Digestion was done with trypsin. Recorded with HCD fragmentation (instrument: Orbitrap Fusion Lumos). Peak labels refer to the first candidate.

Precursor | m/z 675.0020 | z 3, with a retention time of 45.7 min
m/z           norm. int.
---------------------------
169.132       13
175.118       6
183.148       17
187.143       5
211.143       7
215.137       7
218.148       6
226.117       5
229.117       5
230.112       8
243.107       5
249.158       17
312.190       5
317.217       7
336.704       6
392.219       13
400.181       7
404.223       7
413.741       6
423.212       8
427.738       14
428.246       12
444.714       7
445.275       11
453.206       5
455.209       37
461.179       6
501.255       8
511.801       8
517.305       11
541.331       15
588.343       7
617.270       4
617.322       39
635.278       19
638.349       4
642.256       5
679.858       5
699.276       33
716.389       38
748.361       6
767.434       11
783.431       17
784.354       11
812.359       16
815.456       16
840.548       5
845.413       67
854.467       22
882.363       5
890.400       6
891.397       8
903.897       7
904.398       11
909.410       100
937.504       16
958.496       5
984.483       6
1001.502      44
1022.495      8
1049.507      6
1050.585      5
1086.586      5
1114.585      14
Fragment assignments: 909.410 = y8, 845.413 = y8-CH4SO, 1001.502 = b9, 455.209 = y8^2, 699.276 = y6, 854.467 = b8, 635.278 = y6-CH4SO, 183.148 = internal IP-CO, 783.431 = b7, 812.359 = y7, 937.504 = b9-CH4SO, 541.331 = b5, 427.738 = b8^2, 1114.585 = b10, 392.219 = b7^2, 428.246 = b4, 1022.495 = y9, 501.255 = b9^2, 423.212 = y8-CH4SO^2, 891.397 = y8-H2O, 211.143 = internal IP, 748.361 = y7-CH4SO, 461.179 = internal NQAM[+15.9949], 984.483 = b9-NH3, 642.256 = y5, 958.496 = y9-CH4SO, 1086.586 = a10, 1050.585 = b10-CH4SO, 243.107 = internal NQ, 226.117 = b2-H2O, 229.117 = internal DL, 638.349 = b6-NH3
Match: KDLALNQAM[+15.9949]IPLGSC[+57.0215]TM[+15.9949]K
Match probability: 99%
Elemental formula: C84H147N23O28S3; Theoretical neutral mass: 2021.9948 Da; Mass error: -5.3 ppm; Share of listed intensity explained: 64%; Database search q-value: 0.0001; Observed mass: 2021.984 Da